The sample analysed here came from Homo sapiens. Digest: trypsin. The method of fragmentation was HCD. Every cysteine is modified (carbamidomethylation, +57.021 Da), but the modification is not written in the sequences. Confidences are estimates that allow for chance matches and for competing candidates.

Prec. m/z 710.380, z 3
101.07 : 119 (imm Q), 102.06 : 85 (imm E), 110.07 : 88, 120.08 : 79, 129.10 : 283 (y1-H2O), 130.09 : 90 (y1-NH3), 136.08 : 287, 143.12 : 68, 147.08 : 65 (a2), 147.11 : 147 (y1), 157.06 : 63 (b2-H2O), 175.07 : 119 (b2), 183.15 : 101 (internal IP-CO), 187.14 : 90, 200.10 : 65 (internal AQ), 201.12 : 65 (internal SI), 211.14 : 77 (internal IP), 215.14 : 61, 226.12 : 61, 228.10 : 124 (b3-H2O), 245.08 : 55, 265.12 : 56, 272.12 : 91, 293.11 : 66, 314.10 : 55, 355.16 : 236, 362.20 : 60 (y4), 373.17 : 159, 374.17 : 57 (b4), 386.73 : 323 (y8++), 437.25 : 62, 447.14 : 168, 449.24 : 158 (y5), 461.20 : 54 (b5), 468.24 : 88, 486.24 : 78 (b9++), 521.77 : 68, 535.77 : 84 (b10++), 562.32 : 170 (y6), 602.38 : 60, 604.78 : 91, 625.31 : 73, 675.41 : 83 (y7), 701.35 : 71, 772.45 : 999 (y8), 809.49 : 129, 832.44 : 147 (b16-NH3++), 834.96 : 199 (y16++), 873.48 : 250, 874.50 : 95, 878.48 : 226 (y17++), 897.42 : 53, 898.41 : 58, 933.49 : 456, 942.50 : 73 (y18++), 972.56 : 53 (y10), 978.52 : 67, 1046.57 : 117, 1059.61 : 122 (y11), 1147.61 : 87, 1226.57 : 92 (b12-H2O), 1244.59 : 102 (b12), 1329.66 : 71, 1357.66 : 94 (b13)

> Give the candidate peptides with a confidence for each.
SSAQSPERQVSSIPIISGGTK
Assignment confidence: near certain, 99%

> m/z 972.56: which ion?
At m/z 972.56 the ion is y10, which denotes the last 10 residues (SIPIISGGTK), charge 1+.

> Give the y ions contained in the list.
y1, y4, y5, y6, y7, y8, y10, y11, y16, y17 and y18.

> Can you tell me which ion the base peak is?
The peak at m/z 772.45 is the ion y8, which here means the last 8 residues (PIISGGTK), charge 1+.

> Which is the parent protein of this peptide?
Intermembrane lipid transfer protein VPS13C (VPS13C, Q709C8), residues 838 to 858.